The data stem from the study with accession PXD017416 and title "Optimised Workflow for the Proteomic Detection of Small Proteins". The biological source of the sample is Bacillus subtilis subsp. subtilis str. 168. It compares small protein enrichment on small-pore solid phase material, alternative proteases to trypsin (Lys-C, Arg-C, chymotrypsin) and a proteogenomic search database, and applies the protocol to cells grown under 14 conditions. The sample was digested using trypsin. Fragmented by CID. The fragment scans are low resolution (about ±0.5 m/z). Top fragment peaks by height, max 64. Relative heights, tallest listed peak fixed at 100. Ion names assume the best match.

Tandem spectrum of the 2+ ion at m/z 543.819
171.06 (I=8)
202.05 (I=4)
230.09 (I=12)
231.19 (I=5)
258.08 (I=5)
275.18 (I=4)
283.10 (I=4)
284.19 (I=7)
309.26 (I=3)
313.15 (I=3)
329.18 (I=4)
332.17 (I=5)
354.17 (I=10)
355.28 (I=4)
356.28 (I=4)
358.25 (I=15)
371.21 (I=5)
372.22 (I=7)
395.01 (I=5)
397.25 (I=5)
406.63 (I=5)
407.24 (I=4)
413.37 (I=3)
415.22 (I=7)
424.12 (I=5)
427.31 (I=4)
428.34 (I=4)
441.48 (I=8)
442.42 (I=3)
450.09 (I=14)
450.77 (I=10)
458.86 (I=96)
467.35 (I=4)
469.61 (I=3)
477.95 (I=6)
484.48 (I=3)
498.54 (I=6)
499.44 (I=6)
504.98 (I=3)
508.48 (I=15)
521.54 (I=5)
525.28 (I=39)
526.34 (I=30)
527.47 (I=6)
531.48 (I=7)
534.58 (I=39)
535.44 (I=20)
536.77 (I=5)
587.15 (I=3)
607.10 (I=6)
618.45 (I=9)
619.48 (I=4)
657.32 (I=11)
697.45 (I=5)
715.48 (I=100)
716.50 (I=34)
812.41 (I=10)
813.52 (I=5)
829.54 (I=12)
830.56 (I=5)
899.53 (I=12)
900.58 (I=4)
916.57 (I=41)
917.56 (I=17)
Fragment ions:
171.06: b2
230.09: a3
258.08: b3
275.18: y2
354.17: b4-18
358.25: y6^2+
372.22: b4
458.86: y8^2+
508.48: y9^2+
534.58: parent-18^2+
618.45: y5
619.48: y5 13C
697.45: y6-18
715.48: y6
716.50: y6 13C
812.41: b8
813.52: b8 13C
829.54: y7
830.56: y7 13C
899.53: y8-17
900.58: y8-17 13C
916.57: y8
917.56: y8 13C
Peptide call: AVSNPPFVKK
Posterior probability: 0.99
Mods: none; Molecular formula: C51H83N13O13; From protein: 1-(5-phosphoribosyl)-5-[(5-phosphoribosylamino)methylideneamino] imidazole-4-carboxamide isomerase (hisA, O35006); Location: 109-118; Species: Bacillus subtilis; Measured neutral mass: 1085.623 Da